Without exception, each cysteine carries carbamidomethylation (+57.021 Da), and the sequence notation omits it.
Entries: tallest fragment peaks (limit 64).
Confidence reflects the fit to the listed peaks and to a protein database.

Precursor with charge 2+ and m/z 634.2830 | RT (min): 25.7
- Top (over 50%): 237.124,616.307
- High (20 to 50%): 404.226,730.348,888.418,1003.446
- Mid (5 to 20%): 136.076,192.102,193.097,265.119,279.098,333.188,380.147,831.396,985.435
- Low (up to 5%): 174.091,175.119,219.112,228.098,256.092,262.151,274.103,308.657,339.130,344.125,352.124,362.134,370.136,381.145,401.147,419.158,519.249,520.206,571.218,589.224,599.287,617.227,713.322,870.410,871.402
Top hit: TYN(deam)GTNPDAASR (very strong)
Monoisotopic mass: 1266.5477 Da
Error: +3.0 ppm
Order taken from the database: T1-Y2
Peak labels: 136.076 immonium Y, 175.119 y1, 237.124 a2, 256.092 int. N(deam)GT-H2O, 262.151 y2, 265.119 b2, 274.103 int. N(deam)GT, 279.098 int. YN(deam), 308.657 y6 2+, 333.188 y3, 362.134 b3-H2O, 380.147 b3, 404.226 y4, 419.158 b4-H2O, 519.249 y5, 520.206 b5-H2O, 616.307 y6, 713.322 y7-NH3, 730.348 y7, 831.396 y8, 870.410 y9-H2O, 888.418 y9, 985.435 y10-H2O, 1003.446 y10

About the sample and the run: The sample material stems from Homo sapiens. The protease here was trypsin. Fragmentation by HCD.